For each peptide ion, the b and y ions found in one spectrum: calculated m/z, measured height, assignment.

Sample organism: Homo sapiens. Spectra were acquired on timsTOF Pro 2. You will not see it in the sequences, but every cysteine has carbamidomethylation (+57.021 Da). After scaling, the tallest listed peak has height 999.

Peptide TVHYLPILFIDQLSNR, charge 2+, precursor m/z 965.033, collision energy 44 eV
m=338.182 h=834 b_3
m=501.246 h=555 b_4
m=614.330 h=472 b_5
m=617.337 h=758 y_5
m=711.382 h=395 b_6
m=732.363 h=324 y_6
m=824.466 h=615 b_7
m=845.448 h=686 y_7
m=937.551 h=999 b_8
m=992.516 h=785 y_8
m=1084.619 h=461 b_9
m=1105.600 h=230 y_9
m=1197.703 h=148 b_10
m=1315.737 h=489 y_11

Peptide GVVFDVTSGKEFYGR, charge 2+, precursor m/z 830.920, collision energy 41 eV
m=256.166 h=610 b_3
m=518.261 h=703 b_5
m=542.272 h=787 y_4
m=617.329 h=677 b_6
m=671.315 h=847 y_5
m=718.377 h=847 b_7
m=799.410 h=728 y_6
m=805.409 h=517 b_8
m=856.431 h=559 y_7
m=943.463 h=576 y_8
m=990.525 h=796 b_10
m=1044.511 h=110 y_9
m=1143.579 h=830 y_10
m=1258.606 h=737 y_11
m=1405.675 h=999 y_12

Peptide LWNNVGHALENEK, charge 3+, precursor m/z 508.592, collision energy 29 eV
m=300.171 h=488 b_2
m=414.214 h=284 b_3
m=555.781 h=999 y_10^2
m=612.802 h=559 y_11^2
m=632.325 h=324 y_5
m=703.362 h=302 y_6
m=705.842 h=777 y_12^2
m=840.421 h=244 y_7
m=897.442 h=369 y_8
m=996.511 h=266 y_9
m=1110.554 h=426 y_10

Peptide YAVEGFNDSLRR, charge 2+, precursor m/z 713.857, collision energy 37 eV
m=235.108 h=678 b_2
m=531.336 h=565 y_4
m=667.309 h=507 b_6
m=760.406 h=478 y_6
m=896.378 h=268 b_8
m=964.496 h=999 y_8
m=1192.607 h=463 y_10